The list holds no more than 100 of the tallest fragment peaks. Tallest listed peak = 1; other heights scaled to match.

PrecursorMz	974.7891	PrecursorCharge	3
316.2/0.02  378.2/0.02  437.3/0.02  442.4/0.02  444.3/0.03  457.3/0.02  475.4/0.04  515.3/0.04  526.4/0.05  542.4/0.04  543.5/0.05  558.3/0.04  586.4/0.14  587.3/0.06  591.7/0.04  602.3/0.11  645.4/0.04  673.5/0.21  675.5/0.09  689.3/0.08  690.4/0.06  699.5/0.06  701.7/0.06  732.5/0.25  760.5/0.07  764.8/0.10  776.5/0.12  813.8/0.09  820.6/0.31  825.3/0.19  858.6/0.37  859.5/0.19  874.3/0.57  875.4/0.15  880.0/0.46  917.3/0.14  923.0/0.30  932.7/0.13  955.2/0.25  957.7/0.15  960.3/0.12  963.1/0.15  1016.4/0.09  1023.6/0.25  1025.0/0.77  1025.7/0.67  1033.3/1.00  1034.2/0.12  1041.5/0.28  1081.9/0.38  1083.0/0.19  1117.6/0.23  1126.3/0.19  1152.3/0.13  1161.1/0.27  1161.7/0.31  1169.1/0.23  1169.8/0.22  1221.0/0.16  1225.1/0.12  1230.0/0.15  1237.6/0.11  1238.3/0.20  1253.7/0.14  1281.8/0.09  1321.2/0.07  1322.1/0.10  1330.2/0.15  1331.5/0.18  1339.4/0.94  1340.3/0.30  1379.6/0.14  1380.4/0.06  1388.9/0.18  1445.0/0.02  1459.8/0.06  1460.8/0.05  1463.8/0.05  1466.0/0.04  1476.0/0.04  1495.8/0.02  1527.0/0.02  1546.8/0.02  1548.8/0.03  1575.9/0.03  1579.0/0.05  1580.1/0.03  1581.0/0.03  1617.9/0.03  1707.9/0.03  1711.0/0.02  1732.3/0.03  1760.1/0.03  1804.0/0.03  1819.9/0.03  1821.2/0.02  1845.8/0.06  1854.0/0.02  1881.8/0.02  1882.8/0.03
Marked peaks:
* 1339.4 = b(25)²⁺
* 1025.0 = y(19)²⁺
* 874.3 = b(8)
* 880.0 = y(24)³⁺
* 1081.9 = y(20)²⁺
* 923.0 = y(25)³⁺
* 1041.5 = y(10)
* 1161.1 = y(22)²⁺
* 732.5 = y(14)²⁺
* 1023.6 = y(10)-H2O
* 1117.6 = y(21)²⁺
* 1388.9 = b(26)²⁺
* 875.4 = b(8) 13C
* 1330.2 = b(25)-H2O²⁺
* 1379.6 = b(26)-H2O²⁺
* 932.7 = b(17)-H2O²⁺
* 776.5 = y(8)
* 1237.6 = y(23)²⁺
* 602.3 = b(5)
* 764.8 = b(14)-H2O²⁺
* 675.5 = y(7)
* 1281.8 = b(24)²⁺
* 689.3 = b(6)
* 760.5 = b(7)
* 1459.8 = b(13)
* 1460.8 = b(13) 13C
* 1463.8 = y(14)
* 475.4 = y(5)
* 1546.8 = b(14)
* 1881.8 = b(17)
Proposed peptide: GVEYH(ox)SANPPLYDSSTFHQTSLGGDVK (prob. 70%); else another sequence or form (prob. 30%)

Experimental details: The sample under study is from Staphylococcus aureus subsp. aureus str. Newman. Enzyme used for proteolysis: trypsin. Low-resolution MS/MS; allow 0.5 m/z on fragment masses.